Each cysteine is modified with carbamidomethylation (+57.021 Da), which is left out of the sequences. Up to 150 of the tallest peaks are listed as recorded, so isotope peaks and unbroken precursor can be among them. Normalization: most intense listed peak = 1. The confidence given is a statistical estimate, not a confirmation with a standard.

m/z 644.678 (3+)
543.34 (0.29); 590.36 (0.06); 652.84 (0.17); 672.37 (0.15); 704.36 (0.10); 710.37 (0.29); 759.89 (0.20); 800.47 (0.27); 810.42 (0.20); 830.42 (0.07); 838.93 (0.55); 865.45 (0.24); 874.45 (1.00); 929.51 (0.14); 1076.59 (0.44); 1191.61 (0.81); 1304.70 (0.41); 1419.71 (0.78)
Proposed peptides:
1. ALAGTVDIDFEKEPIGTR: 99%
Mods: none; Chemical formula: C85H138N22O29; Theoretical neutral mass: 1931.0000 Da; Matched intensity: 97%; Backbone bonds with an ion: 12 of 17; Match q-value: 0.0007; Measured neutral mass: 1931.012 Da; Cleavage: one end was not made by the enzyme
Annotation:
874.45 → y16++
1191.61 → y10+
1419.71 → y12+
838.93 → y15++
1076.59 → y9+
1304.70 → y11+
710.37 → y12++
543.34 → y5+
800.47 → y7+
865.45 → y16-H2O++
810.42 → y14++
759.89 → y13++
652.84 → y11++
672.37 → y6+
929.51 → y8+
830.42 → y15-NH3++

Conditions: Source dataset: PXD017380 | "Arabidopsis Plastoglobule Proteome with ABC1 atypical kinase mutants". Sample from Arabidopsis thaliana. The sample: strain: Col-0; time: 2.5 weeks growth; medium: soil, 16 hour photoperiod. Proteolysis: trypsin. Mass spectrometer: Q Exactive.